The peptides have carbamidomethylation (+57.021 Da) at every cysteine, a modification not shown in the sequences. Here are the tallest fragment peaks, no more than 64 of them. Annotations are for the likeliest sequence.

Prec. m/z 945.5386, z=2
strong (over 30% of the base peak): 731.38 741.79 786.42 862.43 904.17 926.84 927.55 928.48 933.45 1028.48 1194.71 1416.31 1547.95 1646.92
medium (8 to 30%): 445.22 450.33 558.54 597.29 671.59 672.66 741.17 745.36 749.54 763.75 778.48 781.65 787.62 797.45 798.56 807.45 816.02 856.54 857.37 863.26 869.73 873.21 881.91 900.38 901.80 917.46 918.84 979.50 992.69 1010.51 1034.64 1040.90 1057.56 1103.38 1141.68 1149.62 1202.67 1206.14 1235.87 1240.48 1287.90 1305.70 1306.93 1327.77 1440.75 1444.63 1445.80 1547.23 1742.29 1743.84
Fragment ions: 856.54 [y8], 1028.48 [y10 +AT], 1141.68 [y11 +L], 1240.48 [y12 +V], 1327.77 [y13 +S], 1440.75 [y14 +I], 450.33 [b5], 749.54 [b8 +ISV], 862.43 [b9 +L], 933.45 [b10 +A], 1034.64 [b11 +T], 1149.62 [b12 +D], 1305.70 [b14 +GV], 1547.95 [b16 +EL], 1646.92 [b17 +V], 1743.84 [b18 +P], 1010.51 [y10-H2O], 731.38 [b8-H2O], 863.26 [b9 13C]
Assignment: AAAHVISVLATDGVELVPK 99%
Molecular formula: C85H144N22O26
Theoretical neutral mass: 1889.0622 Da
Precursor error: +0.2 ppm
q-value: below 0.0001
Residues whose order the peaks leave open: A1-V5, G13-V14, E15-L16

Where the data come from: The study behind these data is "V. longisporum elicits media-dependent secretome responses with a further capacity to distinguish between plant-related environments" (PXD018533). The biological material was derived from Verticillium longisporum. Sample details: strain: Vl43; material: culture supernatant (exoproteome); medium: simulated xylem medium; time: 4 days in test medium after 4 days pre-culture. Enzymatic digestion was performed using trypsin. Instrument: LTQ Orbitrap Velos (fragmentation by CID). Low-resolution MS/MS; allow 0.5 m/z on fragment masses.